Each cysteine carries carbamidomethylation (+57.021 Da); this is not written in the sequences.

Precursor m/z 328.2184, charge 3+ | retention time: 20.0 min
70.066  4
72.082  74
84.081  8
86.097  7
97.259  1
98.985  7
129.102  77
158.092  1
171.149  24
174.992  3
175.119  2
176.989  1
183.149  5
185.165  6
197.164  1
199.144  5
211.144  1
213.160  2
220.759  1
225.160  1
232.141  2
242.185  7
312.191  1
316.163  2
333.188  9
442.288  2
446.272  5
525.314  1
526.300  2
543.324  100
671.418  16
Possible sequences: {"VVLKPITGR": "99%"}
Mods: none | Formula: C45H83N13O11 | Monoisotopic mass: 981.6335 Da | Error: -0.1 ppm | Matched intensity: 76% | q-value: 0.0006 | Precursor neutral mass: 981.633 Da | Order not fixed by the main ion series: none
Fragment ions: 70.066: imm. P, 72.082: imm. V, 84.081: imm. K-NH3, 86.097: imm. L/I, 158.092: y1-NH3, 171.149: a2, 175.119: y1, 183.149: internal PI-CO, 185.165: internal VL-CO, 199.144: b2, 211.144: internal PI, 213.160: internal VL, 232.141: y2, 242.185: internal LK, 312.191: internal PIT, 316.163: y3-NH3, 333.188: y3, 442.288: y8²⁺, 446.272: y4, 525.314: y5-H2O, 526.300: y5-NH3, 543.324: y5, 671.418: y6

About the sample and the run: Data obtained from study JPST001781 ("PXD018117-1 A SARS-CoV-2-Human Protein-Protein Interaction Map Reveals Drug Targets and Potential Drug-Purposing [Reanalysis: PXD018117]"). The digesting enzyme was trypsin. The instrument in this experiment was Q Exactive Plus.